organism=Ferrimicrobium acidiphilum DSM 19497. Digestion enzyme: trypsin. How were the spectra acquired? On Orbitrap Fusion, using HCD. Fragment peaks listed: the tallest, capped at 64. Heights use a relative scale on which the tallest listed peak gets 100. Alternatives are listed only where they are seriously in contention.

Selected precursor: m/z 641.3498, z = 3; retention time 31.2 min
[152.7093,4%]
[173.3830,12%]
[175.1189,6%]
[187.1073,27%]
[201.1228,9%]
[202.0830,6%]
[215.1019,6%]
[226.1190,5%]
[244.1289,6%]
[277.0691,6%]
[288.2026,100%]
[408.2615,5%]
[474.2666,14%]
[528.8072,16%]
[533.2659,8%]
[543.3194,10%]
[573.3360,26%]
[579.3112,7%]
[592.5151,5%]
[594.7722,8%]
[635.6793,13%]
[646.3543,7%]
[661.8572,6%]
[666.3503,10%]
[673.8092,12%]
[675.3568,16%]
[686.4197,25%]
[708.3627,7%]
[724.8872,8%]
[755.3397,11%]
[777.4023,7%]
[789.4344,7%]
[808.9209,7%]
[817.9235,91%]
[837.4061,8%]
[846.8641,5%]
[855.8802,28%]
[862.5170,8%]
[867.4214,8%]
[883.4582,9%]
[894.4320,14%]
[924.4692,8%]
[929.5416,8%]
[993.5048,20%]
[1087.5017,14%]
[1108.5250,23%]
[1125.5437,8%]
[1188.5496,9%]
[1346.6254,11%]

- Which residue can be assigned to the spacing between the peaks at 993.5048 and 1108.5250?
  A residue mass of 115.0269, that of aspartate (D), matches the observed gap of 115.0202.

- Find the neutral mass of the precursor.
  (m/z − 1.00728) × 3 = 1921.028 Da.

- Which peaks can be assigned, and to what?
    175.1189 y1
  288.2026 y2
  474.2666 y4
  573.3360 y5
  686.4197 y6
  929.5416 y8
  543.3194 y10^2
  708.3627 b6
  837.4061 b7
  894.4320 b8
  993.5048 b9
  1108.5250 b10
  675.3568 b12^2
  724.8872 b13^2
  817.9235 b15^2
  666.3503 b12-18^2
  808.9209 b15-18^2
  635.6793 precursor-17^3
  187.1073 internal-VD-28
  215.1019 internal-VD
  244.1289 internal-DK

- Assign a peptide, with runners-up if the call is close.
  {"RPPVQ[Deamidated]EEGVDKLVADIR": 0.90}

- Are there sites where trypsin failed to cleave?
  1 missed, following K11.

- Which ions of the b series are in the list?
  b6, b7, b8, b9, b10, b12, b13 and b15.

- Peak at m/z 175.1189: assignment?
  Peak m/z 175.1189 -> y1: the last residue (R), charge 1+.